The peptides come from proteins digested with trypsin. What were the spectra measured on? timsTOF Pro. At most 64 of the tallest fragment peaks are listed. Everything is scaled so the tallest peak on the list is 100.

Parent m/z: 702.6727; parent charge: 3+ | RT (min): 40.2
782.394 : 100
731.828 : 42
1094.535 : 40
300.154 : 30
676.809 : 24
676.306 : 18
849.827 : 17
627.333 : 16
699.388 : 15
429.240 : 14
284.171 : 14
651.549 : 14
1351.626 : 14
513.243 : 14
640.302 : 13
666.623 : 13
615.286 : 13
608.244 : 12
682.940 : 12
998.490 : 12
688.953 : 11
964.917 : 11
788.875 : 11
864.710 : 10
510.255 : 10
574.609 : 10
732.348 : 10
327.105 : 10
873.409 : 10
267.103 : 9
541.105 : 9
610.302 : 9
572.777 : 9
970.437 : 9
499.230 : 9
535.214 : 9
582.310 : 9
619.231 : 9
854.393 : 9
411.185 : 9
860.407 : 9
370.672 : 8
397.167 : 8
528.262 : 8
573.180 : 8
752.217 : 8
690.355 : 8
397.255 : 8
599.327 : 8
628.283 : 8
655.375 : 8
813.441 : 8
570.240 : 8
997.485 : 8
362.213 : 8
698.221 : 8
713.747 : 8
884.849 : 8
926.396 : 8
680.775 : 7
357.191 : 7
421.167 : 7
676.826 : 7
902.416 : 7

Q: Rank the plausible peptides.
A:
  VAEVDIQPC(cam)PSQPC(cam)QLHK, very high, 99%

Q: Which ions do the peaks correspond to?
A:
mz,ion
284.171,y2+
300.154,b3+
397.255,y3+
499.230,IQPC(cam) internal
627.333,b6+
676.306,y11++
676.809,y11++ iso1
731.828,y12-NH3++
782.394,y6+
854.393,y14++
997.485,y8+
1094.535,y9+
1351.626,y11+

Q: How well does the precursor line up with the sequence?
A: Computed m/z 702.6751, giving -3.4 ppm error.

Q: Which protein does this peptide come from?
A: NPC intracellular cholesterol transporter 2 (A0A8C2Q5E0, Cyprinus carpio), residues 35 to 52 (other genes whose proteins hold it: 5).

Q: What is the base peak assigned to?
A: m/z: 782.394 | Ion: y6+ | Description: the last 6 residues (PCQLHK), charge 1+